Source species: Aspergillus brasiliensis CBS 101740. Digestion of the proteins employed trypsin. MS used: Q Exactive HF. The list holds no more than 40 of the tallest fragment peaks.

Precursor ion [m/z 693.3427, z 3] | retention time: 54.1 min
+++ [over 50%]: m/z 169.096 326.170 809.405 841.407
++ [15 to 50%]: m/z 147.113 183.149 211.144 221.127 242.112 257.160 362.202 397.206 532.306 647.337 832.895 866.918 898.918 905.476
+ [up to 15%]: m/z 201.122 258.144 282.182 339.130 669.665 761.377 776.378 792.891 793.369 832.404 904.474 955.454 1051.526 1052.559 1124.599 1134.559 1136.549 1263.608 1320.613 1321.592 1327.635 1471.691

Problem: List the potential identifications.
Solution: APLDPGSIEM(+15.99)FKEDAVSQK [0.99]

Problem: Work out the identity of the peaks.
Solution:
147.113: y1+
362.202: y3+
532.306: y5+
647.337: y6+
776.378: y7+
904.474: y8+
1051.526: y9+
1327.635: y11+
792.891: y14++
841.407: y15++
898.918: y16++
955.454: y17++
669.665: y18+++
169.096: b2+
282.182: b3+
397.206: b4+
257.160: y2-H2O+
258.144: y2-NH3+
809.405: y15-CH4SO++
832.404: y15-H2O++
832.895: y15-NH3++
866.918: y16-CH4SO++
183.149: int(PL-CO)
201.122: int(SI)
211.144: int(PL)
242.112: int(PGS)
326.170: int(PLD)